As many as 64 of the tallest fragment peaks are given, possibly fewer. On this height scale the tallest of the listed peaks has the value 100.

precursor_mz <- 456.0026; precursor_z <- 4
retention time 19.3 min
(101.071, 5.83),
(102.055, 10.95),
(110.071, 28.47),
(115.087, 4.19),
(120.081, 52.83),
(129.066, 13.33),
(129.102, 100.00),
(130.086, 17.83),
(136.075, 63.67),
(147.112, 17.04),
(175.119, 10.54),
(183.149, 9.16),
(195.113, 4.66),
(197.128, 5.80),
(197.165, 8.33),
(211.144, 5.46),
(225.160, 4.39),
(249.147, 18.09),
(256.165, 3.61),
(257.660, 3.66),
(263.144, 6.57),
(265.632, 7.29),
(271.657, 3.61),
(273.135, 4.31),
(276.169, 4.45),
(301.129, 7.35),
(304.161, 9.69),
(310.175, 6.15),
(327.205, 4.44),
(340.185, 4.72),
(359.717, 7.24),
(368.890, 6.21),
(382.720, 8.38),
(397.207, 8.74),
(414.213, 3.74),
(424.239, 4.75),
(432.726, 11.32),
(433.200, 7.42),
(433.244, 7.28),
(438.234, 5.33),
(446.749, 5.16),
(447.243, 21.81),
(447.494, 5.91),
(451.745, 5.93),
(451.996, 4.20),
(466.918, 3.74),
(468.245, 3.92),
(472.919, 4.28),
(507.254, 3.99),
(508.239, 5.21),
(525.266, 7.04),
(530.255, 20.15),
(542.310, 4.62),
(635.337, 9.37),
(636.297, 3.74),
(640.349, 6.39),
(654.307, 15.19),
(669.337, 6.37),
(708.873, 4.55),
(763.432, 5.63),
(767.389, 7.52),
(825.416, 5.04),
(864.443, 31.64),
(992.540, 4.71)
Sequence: KIYHSSIKPLEQSYK
Confidence: 99%
Mods: none | Elemental formula: C84H133N21O24 | Monoisotopic mass: 1819.9832 Da | Backbone bonds with an ion: 10 of 14 | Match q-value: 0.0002 | Organism: Homo sapiens | Neutral mass: 1819.981 Da | Stretches of unproven order: K1-Y3, S5-I7
Peaks accounted for: y1-18 129.102 | immonium Y 136.075 | y7 864.443 | immonium H 110.071 | y1-17 130.086 | y1 147.112 | y5 654.307 | y7^2 432.726 | immonium E 102.055 | y3 397.207 | y6 767.389 | y4 525.266 | b4-17^2 263.144 | y11^2 640.349 | y2 310.175 | parent-17^4 451.745 | immonium Q 101.071 | y4-17 508.239 | PLE internal 340.185 | y8 992.540 | b4 542.310 | y12^2 708.873 | b2-17 225.160 | y12^3 472.919 | parent-17^4 iso1 451.996 | y4-18 507.254 | PLEQ internal 468.245 | y5-18 636.297 | IYH internal 414.213 | b4^2 271.657

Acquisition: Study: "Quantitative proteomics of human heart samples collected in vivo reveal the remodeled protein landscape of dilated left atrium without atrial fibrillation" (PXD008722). The sample was sourced from Homo sapiens. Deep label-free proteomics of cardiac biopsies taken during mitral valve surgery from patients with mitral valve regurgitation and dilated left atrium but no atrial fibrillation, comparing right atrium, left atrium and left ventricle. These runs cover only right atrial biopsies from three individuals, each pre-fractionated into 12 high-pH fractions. The sample: material: right atrium biopsy; clinical group: mitral valve regurgitation; fraction: 12. The digesting enzyme was trypsin. Data were collected with HCD fragmentation on Q Exactive.